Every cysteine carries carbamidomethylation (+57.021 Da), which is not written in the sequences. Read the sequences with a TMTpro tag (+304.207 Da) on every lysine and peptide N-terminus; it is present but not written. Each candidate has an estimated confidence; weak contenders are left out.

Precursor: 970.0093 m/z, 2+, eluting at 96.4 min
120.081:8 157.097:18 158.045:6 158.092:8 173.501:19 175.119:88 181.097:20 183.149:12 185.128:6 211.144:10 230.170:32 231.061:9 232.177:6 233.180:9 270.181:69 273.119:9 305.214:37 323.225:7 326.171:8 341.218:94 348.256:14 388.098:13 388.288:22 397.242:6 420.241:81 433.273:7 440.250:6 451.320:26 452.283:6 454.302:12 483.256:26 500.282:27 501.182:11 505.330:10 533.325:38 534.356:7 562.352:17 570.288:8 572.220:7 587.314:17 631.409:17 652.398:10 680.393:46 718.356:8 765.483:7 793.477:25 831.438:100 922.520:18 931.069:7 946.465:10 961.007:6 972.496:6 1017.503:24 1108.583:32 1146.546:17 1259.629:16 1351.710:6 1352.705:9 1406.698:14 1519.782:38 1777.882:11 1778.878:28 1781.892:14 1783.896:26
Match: DLFIEADLMSPLDR
Est. probability: 0.99
PTMs: only the fixed ones | Molecular formula: C80[13C]7H140N18[15N]2O27S | Precursor error: -2.7 ppm | Bonds covered: 11 of 13 | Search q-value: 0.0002 | Species: Rattus norvegicus | Measured neutral mass: 1938.004 Da
Labelled peaks:
imm. F	120.081
y1-NH3	158.092
y1	175.119
internal PL-CO	183.149
internal PL	211.144
y2-NH3	273.119
intact tag	305.214
internal PLD	326.171
b1	420.241
y4-NH3	483.256
y4	500.282
a2	505.330
b2	533.325
y5-NH3	570.288
y5	587.314
a3	652.398
b3	680.393
y6	718.356
a4	765.483
b4	793.477
y7	831.438
b5	922.520
y8	946.465
precursor-H2O 2+	961.007
y9	1017.503
b7	1108.583
y10	1146.546
y11	1259.629
b9	1352.705
y12	1406.698
y13	1519.782

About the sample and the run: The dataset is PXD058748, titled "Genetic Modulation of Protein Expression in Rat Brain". Biological source: Rattus norvegicus. Sample details: material: whole brain. The protease used was trypsin. Run on Orbitrap Fusion, fragmented with HCD.